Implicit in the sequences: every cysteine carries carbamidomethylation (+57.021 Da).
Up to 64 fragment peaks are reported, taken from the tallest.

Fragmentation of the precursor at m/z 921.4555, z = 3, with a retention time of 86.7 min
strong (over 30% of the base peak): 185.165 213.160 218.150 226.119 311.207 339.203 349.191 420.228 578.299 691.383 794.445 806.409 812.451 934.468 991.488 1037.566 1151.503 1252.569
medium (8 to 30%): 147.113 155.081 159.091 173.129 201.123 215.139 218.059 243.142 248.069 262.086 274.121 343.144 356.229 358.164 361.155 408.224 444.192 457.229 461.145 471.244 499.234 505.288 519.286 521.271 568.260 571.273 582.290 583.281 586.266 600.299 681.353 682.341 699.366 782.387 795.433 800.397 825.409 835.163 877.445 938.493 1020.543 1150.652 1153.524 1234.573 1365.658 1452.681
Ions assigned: y1 at 147.113; y2 at 218.150; y3 at 349.191; y4 at 420.228; y5 at 521.271; y6 at 578.299; y7 at 691.383; y8 at 806.409; y9 at 877.445; y10 at 934.468; y11 at 991.488; y13 at 1252.569; y14 at 1365.658; y15 at 1452.681; b2 at 213.160; b4 at 457.229; b5 at 571.273; b6 at 699.366; b7 at 812.451; b10 at 1037.566; b10 2+ at 519.286; b11 at 1150.652; y2-NH3 at 201.123; b6-H2O at 681.353; b6-NH3 at 682.341; b7-H2O at 794.445; b7-NH3 at 795.433; b10-NH3 at 1020.543; a2 at 185.165; int PG at 155.081; int LT at 215.139; int CG at 218.059; int PGA at 226.119; int CS at 248.069; int TC at 262.086; int IC at 274.121; int LPGA at 339.203; int ICS-H2O at 343.144; int NKL at 356.229; int LED at 358.164; int ICS at 361.155; int PGAIC at 499.234; int PGAICS at 586.266
Ranked matches:
1. VLEDNKLPGAICSLTCGGADLGTAMAK	confident
Modifications: only the fixed ones | Elemental formula: C115H196N32O40S3 | Calculated mass: 2761.3449 Da | Precursor mass error: -0.1 ppm | Backbone bonds with an ion: 21 of 26

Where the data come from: Taxon: Equus caballus. Protease used: trypsin. The spectra were recorded with HCD fragmentation.